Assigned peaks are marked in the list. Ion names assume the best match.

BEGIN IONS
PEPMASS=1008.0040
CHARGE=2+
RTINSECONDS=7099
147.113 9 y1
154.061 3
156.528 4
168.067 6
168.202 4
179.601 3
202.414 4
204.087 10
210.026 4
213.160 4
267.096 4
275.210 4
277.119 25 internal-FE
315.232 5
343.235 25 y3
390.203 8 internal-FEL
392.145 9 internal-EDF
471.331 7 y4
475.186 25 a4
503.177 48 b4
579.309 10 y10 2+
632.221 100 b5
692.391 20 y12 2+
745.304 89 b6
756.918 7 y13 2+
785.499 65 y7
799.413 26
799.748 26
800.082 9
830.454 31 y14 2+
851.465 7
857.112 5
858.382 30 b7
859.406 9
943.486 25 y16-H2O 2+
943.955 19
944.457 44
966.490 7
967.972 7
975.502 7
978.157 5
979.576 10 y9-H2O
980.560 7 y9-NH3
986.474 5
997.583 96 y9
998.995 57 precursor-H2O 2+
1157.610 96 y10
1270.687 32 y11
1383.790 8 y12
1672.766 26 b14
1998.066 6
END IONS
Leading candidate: (pyro)-QEDFELLC(cam)PDGTRKPVK
Match confidence: confident
Theoretical neutral mass: 2013.9830 Da
Precursor error: +5.2 ppm
Cleavages seen: 10 of 16
Order taken from the database: Q1-D3, P9-D10, G11-R13, P15-V16

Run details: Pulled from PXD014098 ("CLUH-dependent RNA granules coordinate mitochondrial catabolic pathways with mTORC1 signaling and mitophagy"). organism=Mus musculus. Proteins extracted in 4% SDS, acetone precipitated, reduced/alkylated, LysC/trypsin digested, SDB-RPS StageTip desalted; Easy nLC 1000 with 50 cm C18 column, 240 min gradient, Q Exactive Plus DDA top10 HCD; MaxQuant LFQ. Conditions of this sample: material: primary hepatocytes; genotype: liver-specific Cluh knockout. enzyme=trypsin. Precursors were fragmented using HCD.